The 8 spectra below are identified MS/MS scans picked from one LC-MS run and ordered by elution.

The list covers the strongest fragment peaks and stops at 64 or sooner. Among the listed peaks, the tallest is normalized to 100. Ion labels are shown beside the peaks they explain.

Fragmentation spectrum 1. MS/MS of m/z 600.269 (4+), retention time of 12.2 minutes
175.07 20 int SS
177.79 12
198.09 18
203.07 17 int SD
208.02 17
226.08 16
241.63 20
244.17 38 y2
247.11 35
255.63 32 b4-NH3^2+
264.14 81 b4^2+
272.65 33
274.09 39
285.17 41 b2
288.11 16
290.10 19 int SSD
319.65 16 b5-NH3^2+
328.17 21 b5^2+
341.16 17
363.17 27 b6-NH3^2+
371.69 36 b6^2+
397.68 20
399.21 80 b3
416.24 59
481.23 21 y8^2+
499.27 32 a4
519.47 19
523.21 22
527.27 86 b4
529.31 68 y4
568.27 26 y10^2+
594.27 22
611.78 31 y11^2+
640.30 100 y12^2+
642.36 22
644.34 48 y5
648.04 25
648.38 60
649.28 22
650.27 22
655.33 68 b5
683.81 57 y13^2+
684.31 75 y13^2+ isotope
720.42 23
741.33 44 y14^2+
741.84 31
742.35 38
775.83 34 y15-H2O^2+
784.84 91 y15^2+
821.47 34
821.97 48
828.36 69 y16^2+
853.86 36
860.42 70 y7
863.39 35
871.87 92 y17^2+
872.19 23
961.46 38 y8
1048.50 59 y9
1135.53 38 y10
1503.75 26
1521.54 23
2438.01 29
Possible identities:
1. RQNQQSSSDSGSSSTSEDERPK at M+1 0.99
Monoisotopic mass: 2396.0436 Da; Measured neutral mass: 2397.047 Da (M+1 peak)

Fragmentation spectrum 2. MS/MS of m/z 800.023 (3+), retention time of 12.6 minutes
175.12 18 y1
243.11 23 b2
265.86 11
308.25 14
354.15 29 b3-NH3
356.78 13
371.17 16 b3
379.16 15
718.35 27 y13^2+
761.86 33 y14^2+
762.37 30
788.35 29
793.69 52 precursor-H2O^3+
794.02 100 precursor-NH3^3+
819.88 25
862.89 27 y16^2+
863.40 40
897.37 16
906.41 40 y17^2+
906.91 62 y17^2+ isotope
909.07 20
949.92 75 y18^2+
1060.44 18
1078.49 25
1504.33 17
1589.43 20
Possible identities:
1. QNQQSSSDSGSSSTSEDERPKR at M+1 0.90
Monoisotopic mass: 2396.0436 Da; Measured neutral mass: 2397.047 Da (M+1 peak)

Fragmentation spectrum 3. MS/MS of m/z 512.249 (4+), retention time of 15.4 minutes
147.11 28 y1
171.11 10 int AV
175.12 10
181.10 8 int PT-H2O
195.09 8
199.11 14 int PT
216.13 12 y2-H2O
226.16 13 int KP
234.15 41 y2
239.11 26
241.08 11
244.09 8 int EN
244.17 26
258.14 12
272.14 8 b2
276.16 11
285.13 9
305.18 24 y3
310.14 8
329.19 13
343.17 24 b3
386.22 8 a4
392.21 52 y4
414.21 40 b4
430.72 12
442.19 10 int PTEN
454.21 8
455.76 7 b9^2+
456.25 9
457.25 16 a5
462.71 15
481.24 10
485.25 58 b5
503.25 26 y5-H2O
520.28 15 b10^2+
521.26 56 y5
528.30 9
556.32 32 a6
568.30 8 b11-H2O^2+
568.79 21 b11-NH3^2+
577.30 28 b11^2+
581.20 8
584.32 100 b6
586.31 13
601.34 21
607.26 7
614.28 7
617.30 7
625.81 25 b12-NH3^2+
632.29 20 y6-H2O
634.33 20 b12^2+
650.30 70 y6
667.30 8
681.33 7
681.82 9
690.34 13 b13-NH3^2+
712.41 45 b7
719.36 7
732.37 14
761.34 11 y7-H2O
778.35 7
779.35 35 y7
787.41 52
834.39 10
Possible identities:
1. RDAAAVKPTENNEEESASK 0.99
Monoisotopic mass: 2044.9661 Da; Measured neutral mass: 2044.967 Da

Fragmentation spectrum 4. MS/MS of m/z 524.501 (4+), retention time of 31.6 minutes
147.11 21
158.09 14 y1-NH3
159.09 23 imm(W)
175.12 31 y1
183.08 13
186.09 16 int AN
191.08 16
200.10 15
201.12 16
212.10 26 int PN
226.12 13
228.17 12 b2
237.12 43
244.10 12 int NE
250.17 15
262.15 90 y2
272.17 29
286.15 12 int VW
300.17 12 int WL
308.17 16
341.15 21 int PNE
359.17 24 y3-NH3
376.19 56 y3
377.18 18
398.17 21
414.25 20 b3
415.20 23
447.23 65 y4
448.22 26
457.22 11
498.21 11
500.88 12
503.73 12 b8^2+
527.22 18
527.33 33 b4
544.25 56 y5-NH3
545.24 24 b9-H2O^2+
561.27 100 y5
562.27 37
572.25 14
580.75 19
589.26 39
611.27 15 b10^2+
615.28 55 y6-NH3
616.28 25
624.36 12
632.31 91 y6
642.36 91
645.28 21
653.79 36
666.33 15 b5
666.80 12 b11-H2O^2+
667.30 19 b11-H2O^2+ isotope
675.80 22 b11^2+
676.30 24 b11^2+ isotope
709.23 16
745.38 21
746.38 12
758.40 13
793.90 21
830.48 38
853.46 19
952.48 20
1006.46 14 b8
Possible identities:
1. KVWLDPNETNEIANANSR with an aluminium ion in place of three protons (+23.958 Da) (unlocalised) 0.90
Measured neutral mass: 2093.975 Da

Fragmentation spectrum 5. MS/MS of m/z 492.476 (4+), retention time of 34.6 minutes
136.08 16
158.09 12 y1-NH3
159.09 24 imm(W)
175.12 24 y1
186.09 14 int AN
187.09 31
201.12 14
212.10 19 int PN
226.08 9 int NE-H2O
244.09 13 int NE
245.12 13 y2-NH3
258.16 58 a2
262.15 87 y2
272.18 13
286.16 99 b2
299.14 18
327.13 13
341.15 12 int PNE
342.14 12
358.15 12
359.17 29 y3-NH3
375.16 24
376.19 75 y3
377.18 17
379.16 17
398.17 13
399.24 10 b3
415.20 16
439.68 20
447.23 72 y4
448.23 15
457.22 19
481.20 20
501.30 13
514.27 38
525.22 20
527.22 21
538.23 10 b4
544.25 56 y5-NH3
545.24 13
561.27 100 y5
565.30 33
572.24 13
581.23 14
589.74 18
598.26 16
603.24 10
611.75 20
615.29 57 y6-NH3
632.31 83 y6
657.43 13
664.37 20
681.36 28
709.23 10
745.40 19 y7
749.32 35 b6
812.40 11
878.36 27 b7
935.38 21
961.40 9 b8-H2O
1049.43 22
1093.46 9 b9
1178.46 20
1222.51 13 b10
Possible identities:
1. VWLDPNETNEIANANSR + an aluminium ion in place of three protons (+23.958 Da) (site open) 0.90
Measured neutral mass: 1965.875 Da

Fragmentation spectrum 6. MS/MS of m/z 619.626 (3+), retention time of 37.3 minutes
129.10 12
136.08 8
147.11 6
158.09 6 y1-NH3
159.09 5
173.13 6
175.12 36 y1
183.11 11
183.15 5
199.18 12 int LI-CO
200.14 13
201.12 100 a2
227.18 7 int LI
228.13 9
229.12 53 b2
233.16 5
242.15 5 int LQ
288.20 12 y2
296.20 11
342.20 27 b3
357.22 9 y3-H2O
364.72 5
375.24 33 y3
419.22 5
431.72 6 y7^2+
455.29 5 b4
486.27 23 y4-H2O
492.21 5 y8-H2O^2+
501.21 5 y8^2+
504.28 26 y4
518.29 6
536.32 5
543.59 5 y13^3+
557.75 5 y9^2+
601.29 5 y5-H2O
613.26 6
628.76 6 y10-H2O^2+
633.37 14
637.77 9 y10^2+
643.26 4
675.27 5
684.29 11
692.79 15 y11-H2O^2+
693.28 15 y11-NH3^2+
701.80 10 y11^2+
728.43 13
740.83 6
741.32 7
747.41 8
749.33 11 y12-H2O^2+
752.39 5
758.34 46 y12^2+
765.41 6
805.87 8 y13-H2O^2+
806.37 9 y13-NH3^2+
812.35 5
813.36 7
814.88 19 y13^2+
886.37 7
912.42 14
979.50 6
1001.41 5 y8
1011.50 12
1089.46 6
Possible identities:
1. DLILQC(+57.02)LDDKDESIR plus an aluminium ion in place of three protons (+23.958 Da), site not determined 0.90
Measured neutral mass: 1855.856 Da

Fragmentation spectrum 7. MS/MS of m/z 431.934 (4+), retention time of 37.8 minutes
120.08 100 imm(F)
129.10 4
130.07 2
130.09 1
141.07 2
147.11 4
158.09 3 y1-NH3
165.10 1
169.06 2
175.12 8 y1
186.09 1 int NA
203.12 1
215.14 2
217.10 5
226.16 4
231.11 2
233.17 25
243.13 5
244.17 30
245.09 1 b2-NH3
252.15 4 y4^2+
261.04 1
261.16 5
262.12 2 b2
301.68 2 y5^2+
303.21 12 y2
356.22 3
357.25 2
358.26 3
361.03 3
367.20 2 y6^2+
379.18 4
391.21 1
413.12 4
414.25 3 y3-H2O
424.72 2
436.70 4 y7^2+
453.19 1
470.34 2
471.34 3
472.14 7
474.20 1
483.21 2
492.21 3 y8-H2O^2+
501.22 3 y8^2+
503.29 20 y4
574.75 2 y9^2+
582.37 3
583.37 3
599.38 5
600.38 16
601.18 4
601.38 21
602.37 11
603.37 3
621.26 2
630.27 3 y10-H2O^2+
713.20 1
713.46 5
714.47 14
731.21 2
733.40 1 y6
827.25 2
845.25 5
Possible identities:
1. FNADEFEDMVAEKR and an aluminium ion in place of three protons (+23.958 Da), position not fixed by the fragments 0.90
Measured neutral mass: 1723.707 Da

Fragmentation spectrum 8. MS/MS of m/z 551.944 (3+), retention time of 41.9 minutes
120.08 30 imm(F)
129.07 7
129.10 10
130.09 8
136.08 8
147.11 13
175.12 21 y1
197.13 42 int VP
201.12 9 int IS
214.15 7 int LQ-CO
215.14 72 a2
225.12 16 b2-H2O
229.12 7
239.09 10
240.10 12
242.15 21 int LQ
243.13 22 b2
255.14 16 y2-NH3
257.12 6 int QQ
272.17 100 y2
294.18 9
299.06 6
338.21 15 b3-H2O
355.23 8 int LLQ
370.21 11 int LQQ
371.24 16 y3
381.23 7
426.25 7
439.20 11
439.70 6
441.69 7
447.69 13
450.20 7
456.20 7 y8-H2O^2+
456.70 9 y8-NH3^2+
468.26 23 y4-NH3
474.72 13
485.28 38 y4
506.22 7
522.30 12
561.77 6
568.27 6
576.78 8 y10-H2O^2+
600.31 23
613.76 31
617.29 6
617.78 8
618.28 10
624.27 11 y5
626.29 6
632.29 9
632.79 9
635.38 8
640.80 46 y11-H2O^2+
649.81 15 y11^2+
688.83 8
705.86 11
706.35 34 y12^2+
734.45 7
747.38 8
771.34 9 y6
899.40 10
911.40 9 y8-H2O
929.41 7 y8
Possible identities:
1. ELLQQISAFDNVPR with an aluminium ion in place of three protons (+23.958 Da); the site is not settled 0.90
Measured neutral mass: 1652.810 Da

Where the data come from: The sample analysed here came from Mus musculus. Proximity labelling study identifying proteins near mitofusin 2: biotinylated proteins from mouse B16F10 melanoma cells stably expressing TurboID-MFN2 were enriched on streptavidin beads and analysed by proteomics. Proteins were subjected to digestion with trypsin. Run on Q Exactive, fragmented with HCD.